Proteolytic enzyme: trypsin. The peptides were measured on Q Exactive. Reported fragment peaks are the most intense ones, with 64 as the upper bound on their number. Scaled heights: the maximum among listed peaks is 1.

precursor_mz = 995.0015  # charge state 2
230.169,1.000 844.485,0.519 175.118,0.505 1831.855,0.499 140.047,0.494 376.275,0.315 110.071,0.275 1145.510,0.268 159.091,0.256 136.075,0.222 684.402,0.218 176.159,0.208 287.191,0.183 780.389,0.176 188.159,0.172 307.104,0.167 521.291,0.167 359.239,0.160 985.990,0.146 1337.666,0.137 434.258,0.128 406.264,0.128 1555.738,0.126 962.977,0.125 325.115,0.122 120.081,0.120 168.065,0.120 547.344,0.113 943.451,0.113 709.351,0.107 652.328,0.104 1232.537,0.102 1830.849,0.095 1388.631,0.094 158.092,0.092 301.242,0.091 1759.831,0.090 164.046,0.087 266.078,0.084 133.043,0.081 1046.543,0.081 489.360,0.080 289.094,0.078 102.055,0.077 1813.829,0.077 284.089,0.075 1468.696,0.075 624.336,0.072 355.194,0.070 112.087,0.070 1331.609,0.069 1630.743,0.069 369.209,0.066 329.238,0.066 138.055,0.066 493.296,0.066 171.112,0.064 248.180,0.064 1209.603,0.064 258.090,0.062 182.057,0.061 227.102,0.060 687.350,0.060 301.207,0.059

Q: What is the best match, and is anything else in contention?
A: [+229.1629]-GFSMGAYSDSVGLEAIR (99%)

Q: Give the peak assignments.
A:
175.118 → y(1)
359.239 → y(3)
844.485 → y(8)
1046.543 → y(10)
1209.603 → y(11)
1337.666 → y(13)
1468.696 → y(14)
1555.738 → y(15)
287.191 → b(1)
434.258 → b(2)
521.291 → b(3)
652.328 → b(4)
709.351 → b(5)
780.389 → b(6)
943.451 → b(7)
1145.510 → b(9)
1232.537 → b(10)
1331.609 → b(11)
1388.631 → b(12)
1630.743 → b(14)
158.092 → y(1)-NH3
406.264 → a(2)
493.296 → a(3)
624.336 → a(4)
985.990 → precursor-H2O 2+
171.112 → int. GL
102.055 → immonium E
112.087 → immonium R-NH3
120.081 → immonium F
136.075 → immonium Y
230.169 → cleaved tag

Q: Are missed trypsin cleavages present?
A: No site was missed.

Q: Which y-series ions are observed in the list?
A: y1, y3, y8, y10, y11, y13, y14 and y15.

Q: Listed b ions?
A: b1, b2, b3, b4, b5, b6, b7, b9, b10, b11, b12 and b14.